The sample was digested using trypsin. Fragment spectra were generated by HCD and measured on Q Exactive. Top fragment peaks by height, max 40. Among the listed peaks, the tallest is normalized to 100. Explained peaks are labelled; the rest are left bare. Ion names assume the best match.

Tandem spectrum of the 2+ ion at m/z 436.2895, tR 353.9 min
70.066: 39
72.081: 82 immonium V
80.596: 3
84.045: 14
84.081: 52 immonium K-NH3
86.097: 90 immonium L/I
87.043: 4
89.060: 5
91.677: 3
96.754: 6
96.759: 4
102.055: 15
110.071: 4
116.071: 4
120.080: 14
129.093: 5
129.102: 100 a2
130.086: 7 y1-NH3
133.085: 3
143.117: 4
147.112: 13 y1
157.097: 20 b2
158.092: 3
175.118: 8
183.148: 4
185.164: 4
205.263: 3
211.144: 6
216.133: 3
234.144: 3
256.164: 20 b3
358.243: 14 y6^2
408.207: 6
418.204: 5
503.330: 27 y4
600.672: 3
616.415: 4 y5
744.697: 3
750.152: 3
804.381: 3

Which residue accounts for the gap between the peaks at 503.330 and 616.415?
The residue matching the gap of 113.085 is leucine or isoleucine (L/I), residue mass 113.084.

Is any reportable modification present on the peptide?
The answer is no.

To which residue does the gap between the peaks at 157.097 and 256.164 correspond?
The spacing of 99.067 matches valine (V), whose residue mass is 99.068.

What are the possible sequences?
GVVLSLRK
How sure: fairly high, 90%
Other candidates: none

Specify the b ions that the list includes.
b2 and b3.